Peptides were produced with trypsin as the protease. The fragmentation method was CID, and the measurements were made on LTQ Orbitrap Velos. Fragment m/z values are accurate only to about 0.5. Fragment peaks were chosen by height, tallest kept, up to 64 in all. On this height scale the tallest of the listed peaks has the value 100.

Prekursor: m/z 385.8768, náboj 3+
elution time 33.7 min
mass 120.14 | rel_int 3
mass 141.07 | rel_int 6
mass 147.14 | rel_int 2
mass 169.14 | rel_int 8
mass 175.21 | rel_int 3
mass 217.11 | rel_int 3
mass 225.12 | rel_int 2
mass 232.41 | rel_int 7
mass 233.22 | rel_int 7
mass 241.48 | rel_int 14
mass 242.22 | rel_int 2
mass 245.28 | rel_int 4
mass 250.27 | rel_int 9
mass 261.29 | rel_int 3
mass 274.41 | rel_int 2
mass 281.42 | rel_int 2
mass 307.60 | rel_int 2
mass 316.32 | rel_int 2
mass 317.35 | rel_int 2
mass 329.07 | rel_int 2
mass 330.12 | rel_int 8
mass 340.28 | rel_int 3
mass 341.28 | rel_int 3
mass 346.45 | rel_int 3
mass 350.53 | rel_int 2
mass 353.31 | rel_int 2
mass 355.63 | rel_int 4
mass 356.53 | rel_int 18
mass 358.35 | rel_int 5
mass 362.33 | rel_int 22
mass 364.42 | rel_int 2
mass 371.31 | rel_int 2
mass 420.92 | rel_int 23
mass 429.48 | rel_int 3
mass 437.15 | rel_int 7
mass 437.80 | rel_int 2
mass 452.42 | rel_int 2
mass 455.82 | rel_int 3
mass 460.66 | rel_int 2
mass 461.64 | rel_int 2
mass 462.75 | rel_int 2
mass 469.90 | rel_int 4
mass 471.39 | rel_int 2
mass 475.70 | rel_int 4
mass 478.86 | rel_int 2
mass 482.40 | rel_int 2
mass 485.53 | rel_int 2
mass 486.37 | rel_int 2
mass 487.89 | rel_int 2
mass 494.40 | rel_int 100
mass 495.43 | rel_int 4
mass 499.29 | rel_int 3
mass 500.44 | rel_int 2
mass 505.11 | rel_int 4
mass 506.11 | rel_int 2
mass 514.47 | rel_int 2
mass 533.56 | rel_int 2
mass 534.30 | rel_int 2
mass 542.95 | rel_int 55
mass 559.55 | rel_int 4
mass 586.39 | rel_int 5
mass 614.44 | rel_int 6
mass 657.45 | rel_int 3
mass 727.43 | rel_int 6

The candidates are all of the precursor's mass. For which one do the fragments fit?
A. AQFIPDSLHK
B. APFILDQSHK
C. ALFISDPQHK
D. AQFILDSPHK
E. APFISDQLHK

B.

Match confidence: 0.99
Fragment matches:
147.14 y1
499.29 y4
250.27 y4++
614.44 y5
727.43 y6
420.92 y7++
494.40 y8++
330.12 y8+++
542.95 y9++
362.33 y9+++
169.14 b2
657.45 b6
120.14 Imm-F